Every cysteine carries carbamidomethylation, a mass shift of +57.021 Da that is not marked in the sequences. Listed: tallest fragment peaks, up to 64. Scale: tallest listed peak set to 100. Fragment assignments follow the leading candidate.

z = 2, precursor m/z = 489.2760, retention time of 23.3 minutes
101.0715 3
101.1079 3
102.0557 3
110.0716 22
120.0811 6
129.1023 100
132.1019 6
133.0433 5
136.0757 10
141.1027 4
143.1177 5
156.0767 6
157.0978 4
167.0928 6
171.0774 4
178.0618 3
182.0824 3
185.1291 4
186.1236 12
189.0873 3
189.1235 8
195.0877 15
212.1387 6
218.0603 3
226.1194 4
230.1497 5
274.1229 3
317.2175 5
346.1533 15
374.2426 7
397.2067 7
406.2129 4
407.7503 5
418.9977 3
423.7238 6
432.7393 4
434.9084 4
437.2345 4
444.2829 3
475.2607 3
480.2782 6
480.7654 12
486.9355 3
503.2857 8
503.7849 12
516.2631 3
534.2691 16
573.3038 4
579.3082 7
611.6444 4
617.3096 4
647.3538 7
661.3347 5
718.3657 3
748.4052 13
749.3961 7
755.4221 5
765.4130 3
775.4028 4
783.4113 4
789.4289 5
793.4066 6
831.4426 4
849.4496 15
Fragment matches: 132.1019 is y(1) +L, 189.1235 is y(2) +G, 317.2175 is y(3) +K, 374.2426 is y(4) +G, 534.2691 is y(5) +C, 647.3538 is y(6) +I, 748.4052 is y(7) +T, 849.4496 is y(8) +T, 230.1497 is b(2) +KT, 444.2829 is b(4) +TI, 661.3347 is b(6) +CG, 789.4289 is b(7) +K, 423.7238 is b(8)++ +G, 831.4426 is y(8)-H2O, 212.1387 is b(2)-H2O, 101.1079 is a(1), 480.7654 is prec-NH3++, 346.1533 is int(CGK), 133.0433 is imm(C(cam))
First choice: KTTICGKGL
Chance of being right: 99%
Other possibilities: none found
Share of listed intensity explained: 30%
Protein match: Myelin proteolipid protein (PLP1, P60201)
Residues: 105-113
Observed mass: 976.537 Da

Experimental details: Organism of origin: Homo sapiens. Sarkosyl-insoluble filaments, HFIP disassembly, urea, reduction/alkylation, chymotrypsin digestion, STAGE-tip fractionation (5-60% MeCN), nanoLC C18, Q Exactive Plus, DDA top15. For digestion, chymotrypsin was used. Recorded with HCD fragmentation (instrument: Q Exactive Plus).